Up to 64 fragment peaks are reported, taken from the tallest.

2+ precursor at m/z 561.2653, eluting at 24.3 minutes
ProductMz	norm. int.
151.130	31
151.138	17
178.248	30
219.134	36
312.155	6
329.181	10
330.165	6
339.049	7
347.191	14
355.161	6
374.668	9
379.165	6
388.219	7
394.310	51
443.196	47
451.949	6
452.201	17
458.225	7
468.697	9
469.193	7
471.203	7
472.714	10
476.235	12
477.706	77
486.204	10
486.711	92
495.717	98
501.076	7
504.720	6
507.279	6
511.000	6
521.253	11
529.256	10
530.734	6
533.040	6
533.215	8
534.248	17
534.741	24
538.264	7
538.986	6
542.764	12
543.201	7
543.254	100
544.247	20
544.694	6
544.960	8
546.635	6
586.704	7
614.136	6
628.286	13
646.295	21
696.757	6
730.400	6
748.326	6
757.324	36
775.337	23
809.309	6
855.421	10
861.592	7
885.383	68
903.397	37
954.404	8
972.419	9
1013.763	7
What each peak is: 219.134 = y2; 329.181 = y3-H2O; 330.165 = y3-NH3; 347.191 = y3; 379.165 = b6-H2O^2+; 443.196 = b7-H2O^2+; 452.201 = b7^2+; 458.225 = y4-H2O; 476.235 = y4; 486.711 = b8-H2O^2+; 495.717 = b8^2+; 533.215 = b4; 628.286 = b5-H2O; 646.295 = b5; 757.324 = b6-H2O; 775.337 = b6; 855.421 = y7; 885.383 = b7-H2O; 903.397 = b7; 972.419 = b8-H2O
Call: EHHELEQSL - 0.99
Mods: none
Intensity explained: 48%
Bond coverage: 6 of 8
Source protein: Oxysterol-binding protein-related protein 1 (OSBPL1A, Q9BXW6)
Position in protein: 453-461
Species: Homo sapiens

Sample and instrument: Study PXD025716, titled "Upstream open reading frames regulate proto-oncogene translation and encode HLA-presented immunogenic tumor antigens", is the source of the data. Species of origin: Homo sapiens. Recorded for this sample: material: CD34-enriched hematopoietic progenitor cells from mobilized blood; clinical group: benign (no hematological malignancy); extract: HLA class I peptides (W6/32 immunoaffinity); method: nano-LC-MS/MS, Orbitrap Fusion Lumos, CID, positive. Undigested sample; no protease applied. Fragmentation method: CID.